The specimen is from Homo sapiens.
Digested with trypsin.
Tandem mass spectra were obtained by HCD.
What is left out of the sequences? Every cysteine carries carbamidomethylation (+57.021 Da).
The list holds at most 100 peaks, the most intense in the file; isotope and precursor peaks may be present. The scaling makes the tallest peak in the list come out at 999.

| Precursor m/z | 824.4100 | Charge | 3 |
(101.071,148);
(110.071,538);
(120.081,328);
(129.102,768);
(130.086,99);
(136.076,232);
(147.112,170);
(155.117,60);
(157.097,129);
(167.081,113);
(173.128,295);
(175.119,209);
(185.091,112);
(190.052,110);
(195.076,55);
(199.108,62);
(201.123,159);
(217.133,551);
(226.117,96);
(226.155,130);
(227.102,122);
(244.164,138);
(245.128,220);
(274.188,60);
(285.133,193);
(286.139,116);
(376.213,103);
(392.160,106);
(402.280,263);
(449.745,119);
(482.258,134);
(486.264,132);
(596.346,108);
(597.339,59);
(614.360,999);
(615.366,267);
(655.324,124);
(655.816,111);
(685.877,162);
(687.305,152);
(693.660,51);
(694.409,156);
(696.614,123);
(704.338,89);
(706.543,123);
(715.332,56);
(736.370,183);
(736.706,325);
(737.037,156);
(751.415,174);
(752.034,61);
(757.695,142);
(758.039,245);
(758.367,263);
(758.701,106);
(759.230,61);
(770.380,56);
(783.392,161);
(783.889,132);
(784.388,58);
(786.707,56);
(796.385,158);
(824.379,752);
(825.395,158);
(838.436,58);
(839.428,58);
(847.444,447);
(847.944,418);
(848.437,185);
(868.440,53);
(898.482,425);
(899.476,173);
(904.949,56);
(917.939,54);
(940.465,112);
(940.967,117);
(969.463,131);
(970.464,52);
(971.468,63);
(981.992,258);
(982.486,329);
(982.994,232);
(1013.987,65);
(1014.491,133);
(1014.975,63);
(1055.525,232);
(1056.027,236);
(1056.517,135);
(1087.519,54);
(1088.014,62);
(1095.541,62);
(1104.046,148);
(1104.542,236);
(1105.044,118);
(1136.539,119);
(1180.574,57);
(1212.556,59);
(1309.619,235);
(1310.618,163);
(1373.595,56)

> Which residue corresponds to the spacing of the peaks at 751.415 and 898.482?
Measured gap 147.067 versus residue mass 147.068: a match to phenylalanine (F).

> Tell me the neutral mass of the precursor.
Subtract 1.00728 from the m/z and multiply the result by 3: 2470.208 Da.

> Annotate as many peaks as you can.
147.112: y1
402.280: y3
614.360: y5
751.415: y6
376.213: y6^2
898.482: y7
449.745: y7^2
655.324: y11^2
847.444: y14^2
904.949: y15^2
940.465: y16^2
1013.987: y17^2
1087.519: y18^2
757.695: y19^3
786.707: y20^3
201.123: b2
129.102: y1-H2O
130.086: y1-NH3
596.346: y5-H2O
597.339: y5-NH3
704.338: y12-NH3^2
838.436: y14-H2O^2
981.992: y17-CH4SO^2
1055.525: y18-CH4SO^2
173.128: a2
392.160: internal PFM[+15.9949]
101.071: Q immonium
110.071: H immonium
120.081: F immonium
615.366: y5 13C
847.944: y14^2 13C
940.967: y16^2 13C
982.486: y17-CH4SO^2 13C
982.994: y17-CH4SO^2 13C2
1014.491: y17^2 13C
1056.027: y18-CH4SO^2 13C
1088.014: y18^2 13C

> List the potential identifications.
LSPFM[+15.9949]ADIRDAPQDFHPDRVK
Confidence: 99%